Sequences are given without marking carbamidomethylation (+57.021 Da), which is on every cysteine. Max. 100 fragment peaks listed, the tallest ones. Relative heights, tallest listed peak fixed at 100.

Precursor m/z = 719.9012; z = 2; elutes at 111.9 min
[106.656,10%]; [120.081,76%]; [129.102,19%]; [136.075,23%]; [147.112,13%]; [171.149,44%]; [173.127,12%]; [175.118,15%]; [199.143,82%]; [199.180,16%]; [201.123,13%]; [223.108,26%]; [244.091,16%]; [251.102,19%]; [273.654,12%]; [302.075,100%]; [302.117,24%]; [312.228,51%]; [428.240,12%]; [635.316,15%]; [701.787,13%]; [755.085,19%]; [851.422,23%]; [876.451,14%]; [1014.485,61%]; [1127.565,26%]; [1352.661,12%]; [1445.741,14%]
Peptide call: VVIIYDLFVDSR 0.90
Mods: none; Chemical formula: C68H107N15O19; Matched intensity: 51%; Backbone bonds with an ion: 5 of 11; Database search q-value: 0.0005; Measured neutral mass: 1437.788 Da; Stretches of unproven order: D6-S11
Interpreted peaks:
mz,ion
120.081,imm. F
136.075,imm. Y
171.149,a2
175.118,y1
199.143,b2
312.228,b3
851.422,y7
1014.485,y8
1127.565,y9

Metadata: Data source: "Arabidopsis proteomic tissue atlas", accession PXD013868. Sample species: Arabidopsis thaliana. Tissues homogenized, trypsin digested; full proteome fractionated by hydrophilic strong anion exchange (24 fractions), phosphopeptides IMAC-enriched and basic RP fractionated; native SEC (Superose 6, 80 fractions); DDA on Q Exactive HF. Recorded for this sample: strain: Columbia-0; genotype: wild type. Digestion enzyme: trypsin. Which instrument and fragmentation? Q Exactive HF and HCD.